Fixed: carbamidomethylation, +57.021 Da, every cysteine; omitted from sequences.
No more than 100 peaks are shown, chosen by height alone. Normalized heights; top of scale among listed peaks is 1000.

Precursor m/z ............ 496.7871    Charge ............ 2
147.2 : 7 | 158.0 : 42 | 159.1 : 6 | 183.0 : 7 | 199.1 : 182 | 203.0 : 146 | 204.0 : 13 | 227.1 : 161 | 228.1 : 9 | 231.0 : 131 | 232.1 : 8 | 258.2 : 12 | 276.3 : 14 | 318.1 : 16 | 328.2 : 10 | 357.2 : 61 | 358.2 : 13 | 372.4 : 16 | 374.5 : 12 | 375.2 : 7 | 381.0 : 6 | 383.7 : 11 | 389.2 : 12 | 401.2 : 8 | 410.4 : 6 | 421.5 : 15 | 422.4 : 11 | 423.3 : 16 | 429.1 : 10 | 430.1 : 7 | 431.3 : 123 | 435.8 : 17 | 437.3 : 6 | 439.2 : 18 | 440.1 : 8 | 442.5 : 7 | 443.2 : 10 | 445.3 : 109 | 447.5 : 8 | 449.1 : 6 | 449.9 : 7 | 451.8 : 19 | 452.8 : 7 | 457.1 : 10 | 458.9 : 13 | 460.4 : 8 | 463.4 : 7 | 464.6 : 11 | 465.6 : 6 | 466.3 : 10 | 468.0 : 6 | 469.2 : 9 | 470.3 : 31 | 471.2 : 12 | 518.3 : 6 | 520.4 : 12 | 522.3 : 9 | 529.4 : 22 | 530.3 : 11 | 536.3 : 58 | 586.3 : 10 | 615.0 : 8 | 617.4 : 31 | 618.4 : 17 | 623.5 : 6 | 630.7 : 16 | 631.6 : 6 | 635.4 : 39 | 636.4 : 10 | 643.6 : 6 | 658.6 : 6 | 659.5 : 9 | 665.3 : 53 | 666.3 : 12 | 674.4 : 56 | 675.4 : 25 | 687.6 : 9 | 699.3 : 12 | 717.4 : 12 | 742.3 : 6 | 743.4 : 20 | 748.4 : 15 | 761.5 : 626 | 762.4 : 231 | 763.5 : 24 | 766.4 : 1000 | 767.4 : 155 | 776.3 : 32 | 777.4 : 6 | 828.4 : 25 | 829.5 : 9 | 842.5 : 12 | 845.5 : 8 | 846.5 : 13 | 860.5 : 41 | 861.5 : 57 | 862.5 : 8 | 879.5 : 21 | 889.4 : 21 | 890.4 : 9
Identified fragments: 199.1 a2+; 227.1 b2+; 431.3 y7-H2O++; 536.3 y4+; 665.3 y5+; 666.3 y5+ isotope; 766.4 y6+; 767.4 y6+ isotope; 828.4 b7-H2O+; 829.5 b7-H2O+ isotope; 861.5 y7-H2O+; 862.5 y7-H2O+ isotope; 879.5 y7+
Leading candidate: LITEFLEK
ID confidence: near certain, 99%
Molecular formula: C47H77N9O14 | Calculated mass: 991.5590 Da | Bond coverage: 4 of 7 | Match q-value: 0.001 | Protein: Isoleucine--tRNA ligase (ileS, Q602B7) | Organism: Mesomycoplasma hyopneumoniae | Order not fixed by the main ion series: F5-K8

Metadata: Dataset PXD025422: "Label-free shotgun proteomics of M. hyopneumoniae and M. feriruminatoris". Species listed for the study: Mesomycoplasma hyopneumoniae 232 and Mycoplasma feriruminatoris. Sample conditions: strain: 232; material: cells; medium: Hayflick medium without glucose with 0.5% sodium pyruvate; time: 48 h growth. Protein cleavage by trypsin. Spectra were acquired by CID fragmentation; the instrument was LTQ Orbitrap Velos. MS2 resolution: low (0.5 m/z tolerance).